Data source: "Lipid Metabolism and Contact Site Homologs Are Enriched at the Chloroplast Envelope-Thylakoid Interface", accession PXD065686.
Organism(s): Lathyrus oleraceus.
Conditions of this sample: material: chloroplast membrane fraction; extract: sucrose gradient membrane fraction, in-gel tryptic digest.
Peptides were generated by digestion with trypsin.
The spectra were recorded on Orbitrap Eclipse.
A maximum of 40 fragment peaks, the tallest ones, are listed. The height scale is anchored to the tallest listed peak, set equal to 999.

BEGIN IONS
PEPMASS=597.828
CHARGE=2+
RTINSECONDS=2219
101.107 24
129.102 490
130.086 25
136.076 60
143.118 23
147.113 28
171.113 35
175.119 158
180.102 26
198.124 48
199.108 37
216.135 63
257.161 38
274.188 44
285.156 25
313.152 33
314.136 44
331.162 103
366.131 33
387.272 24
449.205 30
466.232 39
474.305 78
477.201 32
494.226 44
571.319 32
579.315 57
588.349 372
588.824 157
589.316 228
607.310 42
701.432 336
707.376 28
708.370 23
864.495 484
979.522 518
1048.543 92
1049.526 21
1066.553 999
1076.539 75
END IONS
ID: KSDYINSIVR
Reliability: 0.99
Modifications: none | Chemical formula: C52H87N15O17 | Monoisotopic mass: 1193.6404 Da | Bond coverage: 9 of 9 | Source protein: Inactive ATP-dependent zinc metalloprotease FTSHI 4 (KIW84_051984, A0A9D4WMH4) | Protein positions: 619-628 | Neutral mass: 1193.641 Da | Stretches of unproven order: none
Peak assignments: 101.11 = a1; 136.08 = immonium Y; 175.12 = y1; 198.12 = b2-H2O; 199.11 = b2-NH3; 216.14 = b2; 257.16 = y2-NH3; 274.19 = y2; 313.15 = b3-H2O; 314.14 = b3-NH3; 331.16 = b3; 366.13 = int. SDY; 387.27 = y3; 466.23 = a4; 474.31 = y4; 477.20 = b4-NH3; 494.23 = b4; 571.32 = y5-NH3; 579.32 = a5; 588.35 = y5; 588.82 = precursor-H2O^2+; 589.32 = precursor-NH3^2+; 607.31 = b5; 701.43 = y6; 864.50 = y7; 979.52 = y8; 1048.54 = y9-H2O; 1049.53 = y9-NH3; 1066.55 = y9